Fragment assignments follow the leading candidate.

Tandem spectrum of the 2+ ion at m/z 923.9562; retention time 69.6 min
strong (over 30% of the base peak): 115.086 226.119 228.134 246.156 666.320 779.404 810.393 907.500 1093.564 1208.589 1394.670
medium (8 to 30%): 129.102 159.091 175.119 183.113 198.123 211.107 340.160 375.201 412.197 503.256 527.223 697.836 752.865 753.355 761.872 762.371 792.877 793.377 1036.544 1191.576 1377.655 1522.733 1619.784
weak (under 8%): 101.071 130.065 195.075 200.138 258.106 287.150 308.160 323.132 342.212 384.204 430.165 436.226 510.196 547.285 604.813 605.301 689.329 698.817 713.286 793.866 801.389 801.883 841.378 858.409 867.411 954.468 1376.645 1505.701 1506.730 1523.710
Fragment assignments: 175.119 [y1 +R], 246.156 [y2 +A], 375.201 [y3 +E], 503.256 [y4 +Q], 666.320 [y5 +Y], 779.404 [y6 +L], 907.500 [y7 +K], 1036.544 [y8 +E], 1093.564 [y9 +G], 547.285 [y9++], 1208.589 [y10 +D], 1394.670 [y11 +W], 697.836 [y11++], 1522.733 [y12 +Q], 761.872 [y12++], 1619.784 [y13 +P], 810.393 [y13++], 867.411 [y14++ +N], 228.134 [b2 +LN], 801.389 [b13++], 762.371 [y6-NH3], 1377.655 [y11-NH3], 689.329 [y11-NH3++], 1505.701 [y12-NH3], 752.865 [y12-H2O++], 753.355 [y12-NH3++], 801.883 [y13-NH3++], 858.409 [y14-H2O++], 211.107 [b2-NH3], 308.160 [b3-NH3], 792.877 [b13-NH3++], 200.138 [a2], 198.123 [int. PQ-CO], 226.119 [int. PQ], 258.106 [int. QE], 340.160 [int. NPQ], 412.197 [int. PQW], 527.223 [int. PQWD], 713.286 [int. PQWDGE], 101.071 [imm Q], 159.091 [imm W], 793.377 [b13-NH3++ iso1]
Call: LNPQWDGEKLYQEAR
Confidence: 0.99
Molecular formula: C82H123N23O26
Theoretical neutral mass: 1845.9010 Da
Matched intensity: 87%
Bond coverage: 14 of 14

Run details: Material from Homo sapiens was analysed. Digestion of the proteins employed trypsin. Peptides were fragmented with HCD.